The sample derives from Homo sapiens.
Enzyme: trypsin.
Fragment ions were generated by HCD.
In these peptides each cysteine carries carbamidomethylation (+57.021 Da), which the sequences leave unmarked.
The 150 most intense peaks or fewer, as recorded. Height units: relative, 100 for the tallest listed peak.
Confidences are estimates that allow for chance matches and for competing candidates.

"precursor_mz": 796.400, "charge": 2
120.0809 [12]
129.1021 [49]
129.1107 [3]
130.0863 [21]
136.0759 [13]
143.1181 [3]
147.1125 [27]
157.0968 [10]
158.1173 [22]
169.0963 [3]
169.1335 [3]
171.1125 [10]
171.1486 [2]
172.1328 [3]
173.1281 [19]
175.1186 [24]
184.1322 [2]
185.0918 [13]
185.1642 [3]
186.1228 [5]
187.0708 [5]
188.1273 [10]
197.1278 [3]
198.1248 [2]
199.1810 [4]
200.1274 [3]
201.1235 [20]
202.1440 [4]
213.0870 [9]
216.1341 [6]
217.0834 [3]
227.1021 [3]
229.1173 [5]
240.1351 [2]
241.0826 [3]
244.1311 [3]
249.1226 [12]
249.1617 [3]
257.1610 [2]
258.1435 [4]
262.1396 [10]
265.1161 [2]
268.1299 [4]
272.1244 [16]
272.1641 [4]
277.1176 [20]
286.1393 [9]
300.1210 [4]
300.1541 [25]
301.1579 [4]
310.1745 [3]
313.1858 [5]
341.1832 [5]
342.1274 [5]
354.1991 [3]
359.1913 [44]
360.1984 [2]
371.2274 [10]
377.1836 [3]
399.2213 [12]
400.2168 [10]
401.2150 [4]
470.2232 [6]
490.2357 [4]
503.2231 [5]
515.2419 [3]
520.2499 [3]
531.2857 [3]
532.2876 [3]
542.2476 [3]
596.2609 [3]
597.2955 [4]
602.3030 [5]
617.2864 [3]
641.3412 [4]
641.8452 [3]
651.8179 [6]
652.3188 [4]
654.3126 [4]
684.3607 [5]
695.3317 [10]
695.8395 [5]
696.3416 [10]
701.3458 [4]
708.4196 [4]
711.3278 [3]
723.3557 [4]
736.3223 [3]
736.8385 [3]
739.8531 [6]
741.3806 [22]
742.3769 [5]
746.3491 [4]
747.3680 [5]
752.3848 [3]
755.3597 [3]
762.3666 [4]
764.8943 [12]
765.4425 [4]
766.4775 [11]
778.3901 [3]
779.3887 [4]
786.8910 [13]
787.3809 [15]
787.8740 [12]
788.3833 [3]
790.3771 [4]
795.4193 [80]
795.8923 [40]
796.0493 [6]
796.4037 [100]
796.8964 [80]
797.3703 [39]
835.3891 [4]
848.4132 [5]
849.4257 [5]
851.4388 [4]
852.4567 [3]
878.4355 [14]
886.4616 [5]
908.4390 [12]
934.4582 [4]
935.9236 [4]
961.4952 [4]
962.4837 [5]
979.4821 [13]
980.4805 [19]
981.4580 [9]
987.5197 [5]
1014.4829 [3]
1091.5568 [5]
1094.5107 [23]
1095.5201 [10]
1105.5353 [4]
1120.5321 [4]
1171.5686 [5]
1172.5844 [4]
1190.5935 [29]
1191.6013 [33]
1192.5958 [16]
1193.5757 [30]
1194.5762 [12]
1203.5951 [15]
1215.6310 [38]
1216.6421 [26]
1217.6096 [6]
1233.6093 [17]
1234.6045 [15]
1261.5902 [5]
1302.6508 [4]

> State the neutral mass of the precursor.
With 1.00728 as the proton mass, (m/z − 1.00728) × 2 = 1590.785 Da.

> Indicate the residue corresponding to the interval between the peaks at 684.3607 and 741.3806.
Here the gap is 57.0199, a match for glycine (G) with its residue mass of 57.0215.

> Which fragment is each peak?
m/z 147.1125: y1 +K
m/z 262.1396: y2 +D
m/z 359.1913: y3 +P
m/z 684.3607: y6 +PVE
m/z 741.3806: y7 +G
m/z 878.4355: y8 +H
m/z 979.4821: y9 +T
m/z 1094.5107: y10 +N[+0.9840]
m/z 1193.5757: y11 +V
m/z 597.2955: y11 2+
m/z 739.8531: y14 2+ +GEV
m/z 171.1125: b2 +LG
m/z 300.1541: b3 +E
m/z 399.2213: b4 +V
m/z 908.4390: b9
m/z 1233.6093: b12 +PVE
m/z 723.3557: b14 2+ +PD
m/z 129.1021: y1-H2O
m/z 130.0863: y1-NH3
m/z 244.1311: y2-H2O
m/z 341.1832: y3-H2O
m/z 470.2232: y4-H2O
m/z 143.1181: a2
m/z 272.1641: a3
m/z 371.2274: a4
m/z 796.4037: parent 2+
m/z 268.1299: int(GEV-H2O)
m/z 286.1393: int(GEV)
m/z 342.1274: int(EPD)
m/z 301.1579: b3 iso1
m/z 360.1984: y3 iso1
m/z 1095.5201: y10 iso1
m/z 1194.5762: y11 iso1
m/z 1234.6045: b12 iso1

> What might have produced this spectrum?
{"LGEVVN[+0.9840]THGPVEPDK": "99%"}

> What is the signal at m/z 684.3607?
What appears at m/z 684.3607 is y6, namely the last 6 residues (PVEPDK), charge 1+.